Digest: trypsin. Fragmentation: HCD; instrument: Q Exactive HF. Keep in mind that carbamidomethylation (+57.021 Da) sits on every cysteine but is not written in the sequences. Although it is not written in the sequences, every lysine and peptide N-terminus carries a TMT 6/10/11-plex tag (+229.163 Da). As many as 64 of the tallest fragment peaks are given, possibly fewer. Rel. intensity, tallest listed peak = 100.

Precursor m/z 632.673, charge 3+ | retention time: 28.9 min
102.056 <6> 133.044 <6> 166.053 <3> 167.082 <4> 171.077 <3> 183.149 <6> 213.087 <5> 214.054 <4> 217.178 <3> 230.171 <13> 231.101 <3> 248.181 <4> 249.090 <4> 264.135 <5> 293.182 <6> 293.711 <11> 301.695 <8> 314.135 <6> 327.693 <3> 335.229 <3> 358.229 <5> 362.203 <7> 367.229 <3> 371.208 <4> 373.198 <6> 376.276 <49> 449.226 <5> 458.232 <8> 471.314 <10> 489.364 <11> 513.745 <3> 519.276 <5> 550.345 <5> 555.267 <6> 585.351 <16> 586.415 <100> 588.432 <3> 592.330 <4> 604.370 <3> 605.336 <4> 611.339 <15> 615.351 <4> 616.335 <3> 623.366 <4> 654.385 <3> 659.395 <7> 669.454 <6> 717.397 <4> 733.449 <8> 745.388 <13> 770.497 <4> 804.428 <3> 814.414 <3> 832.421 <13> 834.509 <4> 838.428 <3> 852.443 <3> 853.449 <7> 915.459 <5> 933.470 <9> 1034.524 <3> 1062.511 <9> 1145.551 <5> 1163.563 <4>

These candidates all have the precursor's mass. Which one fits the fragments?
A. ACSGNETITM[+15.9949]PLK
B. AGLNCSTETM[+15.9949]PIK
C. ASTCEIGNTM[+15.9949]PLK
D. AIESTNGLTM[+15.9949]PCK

Option: B; peptide: AGLNCSTETM[+15.9949]PIK. b and y ion matches: 9 for A, 14 for B, 9 for C and 1 for D.

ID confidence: 0.99
Peaks accounted for:
m/z 102.056: imm E
m/z 133.044: imm C(cam)
m/z 230.171: cleaved tag
m/z 249.090: int. TM[+15.9949]
m/z 293.711: y3^2
m/z 335.229: y4-CH4SO^2
m/z 358.229: b2
m/z 367.229: y4^2
m/z 376.276: y1
m/z 471.314: b3
m/z 489.364: y2
m/z 585.351: b4
m/z 586.415: y3
m/z 611.339: parent-CH4SO^3
m/z 669.454: y4-CH4SO
m/z 717.397: a5
m/z 733.449: y4
m/z 745.388: b5
m/z 770.497: y5-CH4SO
m/z 804.428: a6
m/z 814.414: b6-H2O
m/z 832.421: b6
m/z 915.459: b7-H2O
m/z 933.470: b7
m/z 1062.511: b8
m/z 1145.551: b9-H2O
m/z 1163.563: b9